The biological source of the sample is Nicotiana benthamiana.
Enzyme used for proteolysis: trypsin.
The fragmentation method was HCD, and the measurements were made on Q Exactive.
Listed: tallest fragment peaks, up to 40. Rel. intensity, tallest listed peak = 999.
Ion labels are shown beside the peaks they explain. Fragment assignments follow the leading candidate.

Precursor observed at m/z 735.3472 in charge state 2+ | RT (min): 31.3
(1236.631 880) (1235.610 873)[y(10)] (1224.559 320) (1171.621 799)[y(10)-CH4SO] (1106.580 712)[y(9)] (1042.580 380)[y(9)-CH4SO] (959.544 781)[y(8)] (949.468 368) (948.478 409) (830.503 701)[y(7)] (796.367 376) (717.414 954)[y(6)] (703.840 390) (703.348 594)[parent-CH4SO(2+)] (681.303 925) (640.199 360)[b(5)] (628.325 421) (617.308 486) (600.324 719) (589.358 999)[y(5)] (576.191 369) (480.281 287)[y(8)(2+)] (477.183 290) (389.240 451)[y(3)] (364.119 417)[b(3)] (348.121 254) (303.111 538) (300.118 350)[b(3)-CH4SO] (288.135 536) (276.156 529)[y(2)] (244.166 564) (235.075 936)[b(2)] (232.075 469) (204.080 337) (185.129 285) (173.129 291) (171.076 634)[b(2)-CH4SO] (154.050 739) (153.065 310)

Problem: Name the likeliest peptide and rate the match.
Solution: SM[Oxidation]EM[Oxidation]EIQSLLEK (high, 99%)